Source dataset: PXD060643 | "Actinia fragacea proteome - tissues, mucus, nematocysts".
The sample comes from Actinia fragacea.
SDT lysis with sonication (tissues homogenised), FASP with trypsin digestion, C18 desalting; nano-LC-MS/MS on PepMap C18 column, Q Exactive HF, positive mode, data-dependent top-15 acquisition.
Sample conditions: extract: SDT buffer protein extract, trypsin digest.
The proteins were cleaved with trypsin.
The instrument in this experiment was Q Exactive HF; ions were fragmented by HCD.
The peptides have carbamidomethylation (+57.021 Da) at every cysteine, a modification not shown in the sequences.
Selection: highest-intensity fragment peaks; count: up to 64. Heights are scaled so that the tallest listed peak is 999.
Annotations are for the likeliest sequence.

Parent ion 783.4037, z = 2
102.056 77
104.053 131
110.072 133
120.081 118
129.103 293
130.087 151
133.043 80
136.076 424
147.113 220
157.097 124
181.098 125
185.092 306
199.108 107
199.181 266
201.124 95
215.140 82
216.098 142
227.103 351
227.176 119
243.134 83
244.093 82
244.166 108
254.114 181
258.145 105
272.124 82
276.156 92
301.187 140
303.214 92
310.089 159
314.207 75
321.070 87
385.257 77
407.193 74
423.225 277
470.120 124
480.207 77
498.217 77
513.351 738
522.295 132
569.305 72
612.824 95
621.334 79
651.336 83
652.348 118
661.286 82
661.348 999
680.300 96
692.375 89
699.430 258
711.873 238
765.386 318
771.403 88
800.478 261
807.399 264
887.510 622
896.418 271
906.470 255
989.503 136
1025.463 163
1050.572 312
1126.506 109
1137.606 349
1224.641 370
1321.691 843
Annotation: 147.11 [y(1)], 303.21 [y(2)], 513.35 [y(4)], 699.43 [y(5)], 800.48 [y(6)], 887.51 [y(7)], 1050.57 [y(8)], 1137.61 [y(9)], 569.31 [y(9)^2], 1224.64 [y(10)], 612.82 [y(10)^2], 1321.69 [y(11)], 661.35 [y(11)^2], 711.87 [y(12)^2], 129.10 [y(1)-18], 130.09 [y(1)-17], 652.35 [y(11)-18^2], 227.10 [b(2)-18], 498.22 [b(5)-18], 661.29 [b(6)-18], 157.10 [internal PS-28], 181.10 [internal TP-18], 185.09 [internal PS], 199.11 [internal TP], 254.11 [internal PSS-18], 272.12 [internal PSS], 136.08 [imm. Y]
Suggested sequence: [+42.0106]-TTPSSYSTWPIRK (99%)
Mods: acetylation on the N-terminus
Formula: C71H108N18O22
Theoretical neutral mass: 1564.7886 Da
Share of listed intensity explained: 62%
Cleavages seen: 11 of 12
Observed mass: 1564.793 Da
Stretches of unproven order: P10-I11